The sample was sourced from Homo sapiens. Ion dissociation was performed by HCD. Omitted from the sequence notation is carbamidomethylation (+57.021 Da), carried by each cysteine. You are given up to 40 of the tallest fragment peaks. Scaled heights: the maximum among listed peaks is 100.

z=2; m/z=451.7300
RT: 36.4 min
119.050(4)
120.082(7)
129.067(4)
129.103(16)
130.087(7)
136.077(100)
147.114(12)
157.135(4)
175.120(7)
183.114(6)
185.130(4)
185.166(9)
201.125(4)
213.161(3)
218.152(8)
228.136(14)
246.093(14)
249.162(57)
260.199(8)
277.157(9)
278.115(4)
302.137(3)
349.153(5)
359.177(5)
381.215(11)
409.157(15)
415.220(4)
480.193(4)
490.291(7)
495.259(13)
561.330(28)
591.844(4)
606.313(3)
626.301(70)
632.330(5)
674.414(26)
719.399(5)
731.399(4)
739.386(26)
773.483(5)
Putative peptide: YLMNYAK
Reliability: 90%
Close rivals: n/a
PTMs: none
Calculated monoisotopic mass: 901.4368 Da
Precursor mass error: +9.6 ppm
Matched intensity: 70%
Cleavages seen: 6 of 6
Neutral mass: 901.445 Da
Explained peaks: imm Y = 136.077 | y5 = 626.301 | a2 = 249.162 | y6 = 739.386 | y1-H2O = 129.103 | int. MNY = 409.157 | int. MN = 246.093 | y4 = 495.259 | y1 = 147.114 | y3 = 381.215 | b2 = 277.157 | y2 = 218.152 | y1-NH3 = 130.087 | int. LMN = 359.177 | int. NYA = 349.153 | y2-NH3 = 201.125 | int. MNYA = 480.193 | int. NY = 278.115